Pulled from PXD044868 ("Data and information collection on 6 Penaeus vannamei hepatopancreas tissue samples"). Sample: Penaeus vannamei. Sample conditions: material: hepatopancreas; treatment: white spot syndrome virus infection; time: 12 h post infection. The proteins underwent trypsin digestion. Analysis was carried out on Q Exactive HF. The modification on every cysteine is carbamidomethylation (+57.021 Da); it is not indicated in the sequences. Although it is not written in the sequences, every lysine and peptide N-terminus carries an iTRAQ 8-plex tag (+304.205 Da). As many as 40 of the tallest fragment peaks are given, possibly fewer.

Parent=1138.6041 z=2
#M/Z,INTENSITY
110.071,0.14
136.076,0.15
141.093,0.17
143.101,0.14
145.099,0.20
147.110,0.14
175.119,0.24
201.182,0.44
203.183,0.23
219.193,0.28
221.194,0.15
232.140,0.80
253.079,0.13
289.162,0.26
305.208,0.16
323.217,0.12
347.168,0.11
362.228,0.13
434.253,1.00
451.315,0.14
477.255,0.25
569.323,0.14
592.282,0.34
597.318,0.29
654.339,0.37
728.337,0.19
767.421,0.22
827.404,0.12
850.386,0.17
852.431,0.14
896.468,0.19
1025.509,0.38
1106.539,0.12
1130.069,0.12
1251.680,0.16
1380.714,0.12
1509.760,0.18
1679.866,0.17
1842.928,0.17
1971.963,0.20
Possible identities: {"EYGIEELPTLVYFENR": 0.90}
Modifications: only the fixed ones
Monoisotopic mass: 2275.1679 Da
Cleavages seen: 10 of 15
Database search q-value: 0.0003
Protein's organism: Penaeus vannamei
Annotated peaks: 434.253 is b(1), 1025.509 is b(6), 654.339 is b(3), 597.318 is b(2), 289.162 is y(2), 175.119 is y(1), 767.421 is b(4), 896.468 is b(5), 728.337 is y(5), 1509.760 is y(12), 1842.928 is y(15), 1679.866 is y(14), 1251.680 is y(10), 136.076 is imm. Y, 569.323 is a(2), 1130.069 is parent-NH3++, 1380.714 is y(11), 827.404 is y(6)